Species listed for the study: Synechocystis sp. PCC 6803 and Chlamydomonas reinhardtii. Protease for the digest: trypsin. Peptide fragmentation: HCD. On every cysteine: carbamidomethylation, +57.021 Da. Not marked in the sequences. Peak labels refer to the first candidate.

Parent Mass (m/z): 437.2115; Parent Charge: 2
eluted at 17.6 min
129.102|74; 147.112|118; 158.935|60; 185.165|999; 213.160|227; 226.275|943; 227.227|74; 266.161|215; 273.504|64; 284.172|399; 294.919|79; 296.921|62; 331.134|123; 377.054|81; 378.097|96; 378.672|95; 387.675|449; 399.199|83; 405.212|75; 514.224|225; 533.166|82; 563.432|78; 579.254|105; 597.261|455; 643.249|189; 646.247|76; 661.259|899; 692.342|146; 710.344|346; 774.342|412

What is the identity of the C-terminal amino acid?
That is lysine (K).

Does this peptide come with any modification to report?
Yes, it carries oxidation on M3.

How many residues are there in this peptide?
Length: 7 residues.

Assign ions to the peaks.
y1+ +K at 147.112; y2+ +H at 284.172; y3+ +D at 399.199; y4+ +D at 514.224; y5+ +M[Oxidation] at 661.259; y5++ at 331.134; y6+ +L at 774.342; y6++ at 387.675; b2+ +VL at 213.160; y1-H2O+ at 129.102; y2-H2O+ at 266.161; y5-CH4SO+ at 597.261; y5-H2O+ at 643.249; y6-CH4SO+ at 710.344; y6-H2O++ at 378.672; a2+ at 185.165; prec-CH4SO++ at 405.212; int(M[Oxidation]DD) at 378.097

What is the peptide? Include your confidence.
VLM[Oxidation]DDHK (high, 99%)

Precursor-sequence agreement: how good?
The calculated m/z comes out at 437.2104, for an error of +2.6 ppm.

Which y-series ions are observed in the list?
y1, y2, y3, y4, y5 and y6.

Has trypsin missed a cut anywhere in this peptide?
None were missed.

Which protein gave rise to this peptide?
Alpha-1,4 glucan phosphorylase (CHLRE_12g552200v5, A8IYK1, Chlamydomonas reinhardtii), residues 515 to 521; the same sequence is also encoded elsewhere (other genes: 1).